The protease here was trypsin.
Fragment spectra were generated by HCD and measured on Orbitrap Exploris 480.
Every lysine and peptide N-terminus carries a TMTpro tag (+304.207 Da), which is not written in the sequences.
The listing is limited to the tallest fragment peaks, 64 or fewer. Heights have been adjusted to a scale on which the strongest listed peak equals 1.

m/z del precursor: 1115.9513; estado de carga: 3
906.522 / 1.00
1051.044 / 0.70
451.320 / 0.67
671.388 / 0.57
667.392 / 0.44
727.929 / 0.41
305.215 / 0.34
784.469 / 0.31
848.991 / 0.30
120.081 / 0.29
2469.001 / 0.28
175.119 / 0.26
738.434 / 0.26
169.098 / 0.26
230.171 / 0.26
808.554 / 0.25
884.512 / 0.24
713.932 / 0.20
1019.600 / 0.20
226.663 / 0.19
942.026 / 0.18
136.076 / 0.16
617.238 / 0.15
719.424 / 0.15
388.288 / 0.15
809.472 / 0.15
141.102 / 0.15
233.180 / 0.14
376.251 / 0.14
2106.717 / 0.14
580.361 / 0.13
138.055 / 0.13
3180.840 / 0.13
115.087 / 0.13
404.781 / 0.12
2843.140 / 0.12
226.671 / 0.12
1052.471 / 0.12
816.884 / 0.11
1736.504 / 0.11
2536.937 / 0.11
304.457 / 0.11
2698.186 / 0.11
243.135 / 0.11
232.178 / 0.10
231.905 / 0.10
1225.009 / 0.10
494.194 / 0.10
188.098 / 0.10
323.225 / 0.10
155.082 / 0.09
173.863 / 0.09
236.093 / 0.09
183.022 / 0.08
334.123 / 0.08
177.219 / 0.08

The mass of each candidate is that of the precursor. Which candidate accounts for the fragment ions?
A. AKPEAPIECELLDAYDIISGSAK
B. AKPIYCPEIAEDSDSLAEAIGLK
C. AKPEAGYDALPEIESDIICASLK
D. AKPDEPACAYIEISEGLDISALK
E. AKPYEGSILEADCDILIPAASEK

The answer is E. Matching b and y ions: 4 for A, 4 for B, 4 for C, 4 for D and 17 for E.

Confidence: 99%
Ions assigned:
y1	451.320
y2	580.361
y3	667.392
y4	738.434
y5	809.472
y6	906.522
y7	1019.600
b1	376.251
b2	808.554
b2++	404.781
b7++	671.388
b8++	727.929
b9++	784.469
b10++	848.991
b11++	884.512
b12++	942.026
b14++	1051.044
internal PA-CO	141.102
internal PA	169.098
internal LE	243.135
imm Y	136.076
intact tag	305.215